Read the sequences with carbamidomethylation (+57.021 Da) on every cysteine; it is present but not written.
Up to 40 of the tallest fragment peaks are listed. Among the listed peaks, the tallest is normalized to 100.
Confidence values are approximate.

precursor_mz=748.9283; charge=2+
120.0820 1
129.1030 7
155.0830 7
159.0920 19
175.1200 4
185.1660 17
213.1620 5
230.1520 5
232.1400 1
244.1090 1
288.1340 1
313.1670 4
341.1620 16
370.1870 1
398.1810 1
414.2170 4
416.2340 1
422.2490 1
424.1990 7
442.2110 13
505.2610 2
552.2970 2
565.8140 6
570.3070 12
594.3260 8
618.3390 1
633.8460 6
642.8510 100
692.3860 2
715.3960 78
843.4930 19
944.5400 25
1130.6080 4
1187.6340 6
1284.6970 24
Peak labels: 175.12: y1 +R, 232.14: y2 +G, 505.26: y4 +CI, 618.34: y5 +I, 715.40: y6 +P, 843.49: y7 +K, 422.25: y7^2, 944.54: y8 +T, 565.81: y9^2 +W, 1187.63: y10 +G, 594.33: y10^2, 1284.70: y11 +P, 642.85: y11^2, 692.39: y12^2 +V, 213.16: b2 +LV, 633.85: y11-H2O^2, 185.17: a2, 155.08: int PG, 230.15: int TK, 244.11: int GW, 288.13: int WT, 341.16: int PGW, 416.23: int WTK, 442.21: int PGWT, 570.31: int PGWTK, 159.09: imm W
Peptide call: LVPGWTKPICIGR, probability 0.99
Mods: only the fixed ones
Cleavages seen: 11 of 12
Observed mass: 1495.842 Da
Order taken from the database: C10-I11

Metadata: The biological material was derived from Arabidopsis thaliana. Experimental condition: strain: Col-0; genotype: wild type; material: seedlings (cotyledons); treatment: lincomycin; time: 6 days after sowing; extract: soluble protein fraction. Protease for the digest: trypsin. MS/MS acquired on Q Exactive.